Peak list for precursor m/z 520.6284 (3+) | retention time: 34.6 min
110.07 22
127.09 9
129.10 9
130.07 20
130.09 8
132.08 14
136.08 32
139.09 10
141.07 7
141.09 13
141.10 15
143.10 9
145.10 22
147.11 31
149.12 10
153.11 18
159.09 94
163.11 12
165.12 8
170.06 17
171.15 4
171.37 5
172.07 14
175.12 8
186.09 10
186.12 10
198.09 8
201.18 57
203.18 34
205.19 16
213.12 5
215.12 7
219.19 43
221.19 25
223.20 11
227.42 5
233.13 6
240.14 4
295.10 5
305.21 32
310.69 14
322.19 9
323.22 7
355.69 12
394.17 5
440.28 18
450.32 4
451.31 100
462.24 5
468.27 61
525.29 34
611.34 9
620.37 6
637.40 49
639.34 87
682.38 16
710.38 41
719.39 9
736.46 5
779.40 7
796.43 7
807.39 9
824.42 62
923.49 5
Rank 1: [+304.2054]-YGNANVWK[+304.2054]
Estimated confidence: 0.99
Other possibilities: none
Mods: an iTRAQ 8-plex tag on the N-terminus and an iTRAQ 8-plex tag on K8 | Chemical formula: C58[13C]14H110N18[15N]2O18 | Mass error: -5.4 ppm | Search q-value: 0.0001 | Observed mass: 1558.863 Da
Matched peaks:
136.08	imm Y
159.09	imm W
172.07	GN internal
186.09	NA internal
310.69	y2-NH3^2
440.28	a1
451.31	y1
468.27	b1
525.29	b2
611.34	a3
620.37	y2-NH3
637.40	y2
639.34	b3
682.38	a4
710.38	b4
736.46	y3
796.43	a5
807.39	b5-NH3
824.42	b5
923.49	b6

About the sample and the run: Sample origin: Capra hircus. Experimental condition: strain: Anhui white goat; material: ovary; itraq mix: prepubertal and pubertal ovaries. Protease for the digest: trypsin. Which instrument? Q Exactive HF.